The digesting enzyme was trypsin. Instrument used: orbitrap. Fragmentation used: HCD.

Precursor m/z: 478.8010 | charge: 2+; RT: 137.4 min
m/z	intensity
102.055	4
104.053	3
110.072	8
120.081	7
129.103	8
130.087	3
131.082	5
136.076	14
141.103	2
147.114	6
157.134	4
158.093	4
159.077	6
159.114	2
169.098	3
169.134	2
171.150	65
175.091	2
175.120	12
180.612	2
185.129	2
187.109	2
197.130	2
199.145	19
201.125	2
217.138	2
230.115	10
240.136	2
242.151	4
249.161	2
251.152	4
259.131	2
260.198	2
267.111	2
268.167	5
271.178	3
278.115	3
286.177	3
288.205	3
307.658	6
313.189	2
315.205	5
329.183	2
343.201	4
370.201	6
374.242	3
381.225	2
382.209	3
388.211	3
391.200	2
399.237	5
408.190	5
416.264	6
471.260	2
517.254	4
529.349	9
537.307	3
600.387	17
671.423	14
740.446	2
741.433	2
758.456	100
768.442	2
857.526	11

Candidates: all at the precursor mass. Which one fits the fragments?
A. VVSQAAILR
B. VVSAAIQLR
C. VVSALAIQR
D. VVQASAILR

B, peptide VVSAAIQLR.

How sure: high
Fragment annotation: [(758.456, "y7"), (171.150, "a2"), (199.145, "b2"), (600.387, "y5"), (671.423, "y6"), (175.120, "y1"), (857.526, "y8"), (230.115, "SAA internal"), (529.349, "y4"), (416.264, "y3"), (159.077, "SA internal"), (131.082, "SA-CO internal"), (268.167, "b3-H2O"), (399.237, "y3-NH3"), (157.134, "AI-CO internal"), (242.151, "IQ internal"), (343.201, "SAAI internal"), (158.093, "y1-NH3"), (169.098, "VS-H2O internal"), (286.177, "b3"), (288.205, "y2"), (271.178, "y2-NH3"), (185.129, "AI internal"), (187.109, "VS internal"), (159.114, "VS-CO internal"), (329.183, "VSAA internal"), (741.433, "y7-NH3"), (313.189, "AIQ internal"), (740.446, "y7-H2O")]